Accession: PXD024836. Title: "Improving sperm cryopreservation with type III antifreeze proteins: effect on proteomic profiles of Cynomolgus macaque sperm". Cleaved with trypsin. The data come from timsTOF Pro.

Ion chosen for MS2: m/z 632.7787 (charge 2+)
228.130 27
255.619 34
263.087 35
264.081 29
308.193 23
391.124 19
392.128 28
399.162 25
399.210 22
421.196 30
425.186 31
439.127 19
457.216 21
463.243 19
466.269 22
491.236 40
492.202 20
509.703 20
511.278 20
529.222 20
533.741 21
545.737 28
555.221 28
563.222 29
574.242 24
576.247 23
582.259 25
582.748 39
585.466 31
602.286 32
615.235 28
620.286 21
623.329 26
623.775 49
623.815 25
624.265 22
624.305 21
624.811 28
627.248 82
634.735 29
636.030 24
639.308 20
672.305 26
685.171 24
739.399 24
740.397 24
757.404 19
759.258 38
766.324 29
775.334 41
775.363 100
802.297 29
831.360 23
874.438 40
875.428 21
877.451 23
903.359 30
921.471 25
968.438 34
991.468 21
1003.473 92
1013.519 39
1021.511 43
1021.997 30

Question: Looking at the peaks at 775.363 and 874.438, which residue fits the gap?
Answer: A residue mass of 99.068, that of valine (V), matches the observed gap of 99.075.

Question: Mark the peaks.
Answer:
ion	m/z
y(4)	491.236
y(6) +HF	775.363
y(7) +V	874.438
y(8) +E	1003.473
y(9)(2+) +C(cam)	582.259
b(3) +TC(cam)E	391.124
b(5) +VH	627.248
b(7) +FE	903.359
y(5)-H2O	620.286
precursor-H2O(2+)	623.775
precursor-NH3(2+)	624.265
int(FENT)	492.202

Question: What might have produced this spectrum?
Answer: TC(cam)EVHFENTK
Confidence: 0.99
Competing matches: n/a